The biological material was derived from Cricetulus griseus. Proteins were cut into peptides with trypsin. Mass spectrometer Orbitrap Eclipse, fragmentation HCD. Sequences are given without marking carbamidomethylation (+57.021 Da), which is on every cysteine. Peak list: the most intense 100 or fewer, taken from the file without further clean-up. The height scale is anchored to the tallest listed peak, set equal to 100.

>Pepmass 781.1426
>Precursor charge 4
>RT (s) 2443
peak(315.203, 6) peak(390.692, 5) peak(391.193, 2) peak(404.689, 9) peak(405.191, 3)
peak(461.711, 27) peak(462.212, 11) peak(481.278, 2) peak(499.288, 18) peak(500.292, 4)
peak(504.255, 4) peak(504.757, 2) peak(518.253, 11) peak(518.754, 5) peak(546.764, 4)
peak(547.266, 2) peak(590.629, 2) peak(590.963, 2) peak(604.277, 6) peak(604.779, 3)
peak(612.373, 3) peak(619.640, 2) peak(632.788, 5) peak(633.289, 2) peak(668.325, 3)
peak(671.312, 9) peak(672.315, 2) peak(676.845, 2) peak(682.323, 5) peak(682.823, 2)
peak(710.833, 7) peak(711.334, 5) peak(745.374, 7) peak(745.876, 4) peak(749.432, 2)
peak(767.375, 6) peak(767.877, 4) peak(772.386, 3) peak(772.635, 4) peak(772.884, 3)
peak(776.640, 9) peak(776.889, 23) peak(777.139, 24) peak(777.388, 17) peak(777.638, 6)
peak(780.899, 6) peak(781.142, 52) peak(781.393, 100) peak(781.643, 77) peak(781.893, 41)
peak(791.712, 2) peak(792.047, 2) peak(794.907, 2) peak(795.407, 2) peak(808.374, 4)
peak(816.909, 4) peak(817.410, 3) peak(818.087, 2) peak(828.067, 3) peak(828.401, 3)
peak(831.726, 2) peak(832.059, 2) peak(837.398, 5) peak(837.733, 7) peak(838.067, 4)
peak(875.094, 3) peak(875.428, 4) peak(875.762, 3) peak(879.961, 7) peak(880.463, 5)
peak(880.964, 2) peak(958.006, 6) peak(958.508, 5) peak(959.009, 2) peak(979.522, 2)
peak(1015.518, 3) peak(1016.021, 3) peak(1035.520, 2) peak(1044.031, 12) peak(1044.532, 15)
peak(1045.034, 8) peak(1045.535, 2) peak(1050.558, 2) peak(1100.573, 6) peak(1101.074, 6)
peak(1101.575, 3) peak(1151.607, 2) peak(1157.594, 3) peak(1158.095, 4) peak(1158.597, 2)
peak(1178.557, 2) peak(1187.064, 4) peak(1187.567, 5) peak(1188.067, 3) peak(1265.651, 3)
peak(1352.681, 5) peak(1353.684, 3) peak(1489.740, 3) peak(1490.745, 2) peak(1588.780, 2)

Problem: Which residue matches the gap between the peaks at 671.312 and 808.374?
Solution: They sit 137.062 apart, and that matches histidine (H) (residue mass 137.059).

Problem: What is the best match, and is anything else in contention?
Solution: RPSTNDHNLGDGVGLVHSNTATEHIPSPAK (prob. 0.98)

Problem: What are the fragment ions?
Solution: precursor++++ M+1 at 781.393, precursor++++ M+2 at 781.643, precursor++++ at 781.142, precursor++++ M+3 at 781.893, b8++ at 461.711, precursor-NH3++++ M+1 at 777.139, precursor-NH3++++ at 776.889, y5 at 499.288, precursor-NH3++++ M+2 at 777.388, y21++ M+1 at 1044.532, y21++ at 1044.031, b9++ at 518.253, b8++ M+1 at 462.212, b7++ at 404.689, precursor-H2O++++ at 776.640, b6 at 671.312, y21++ M+2 at 1045.034, b24+++ M+1 at 837.733, b14++ at 710.833, y17++ at 879.961, y14++ at 745.374, y3 at 315.203, b11++ at 604.277, y22++ M+1 at 1101.074, y22++ at 1100.573, b15++ at 767.375, y19++ at 958.006, precursor-NH3++++ M+3 at 777.638, b24+++ at 837.398, y19++ M+1 at 958.508, y17++ M+1 at 880.463, b9++ M+1 at 518.754, b14++ M+1 at 711.334, b13++ at 682.323, b12++ at 632.788, y13 at 1352.681, b23++ M+1 at 1187.567, b16++ at 816.909, b23++ at 1187.064, y23++ M+1 at 1158.095, b24+++ M+2 at 838.067, b15++ M+1 at 767.877, b7 at 808.374, b25+++ M+1 at 875.428, y14++ M+1 at 745.876, y5 M+1 at 500.292, b10++ at 546.764, y13 M+1 at 1353.684, b23++ M+2 at 1188.067, y22++ M+2 at 1101.575, b11++ M+1 at 604.779, b16++ M+1 at 817.410, b7++ M+1 at 405.191, y20++ at 1015.518, y20++ M+1 at 1016.021, y23++ at 1157.594, y13-NH3++ at 668.325, b25+++ at 875.094, y6 at 612.373, y12 at 1265.651, y14 at 1489.740, b25+++ M+2 at 875.762, y9 at 979.522, y19++ M+2 at 959.009, b17+++ at 590.629, y17++ M+2 at 880.964, b6 M+1 at 672.315, b17+++ M+1 at 590.963, b10++ M+1 at 547.266, y15++ M+1 at 795.407, y10 at 1050.558, b23-NH3++ at 1178.557, b13++ M+1 at 682.823, y7 at 749.432, y23++ M+2 at 1158.597, y5-H2O at 481.278, y21++ M+3 at 1045.535, b12++ M+1 at 633.289, b23+++ M+1 at 792.047, y11 at 1151.607, y13++ at 676.845, y14 M+1 at 1490.745, y15++ at 794.907, b18+++ at 619.640, b23+++ at 791.712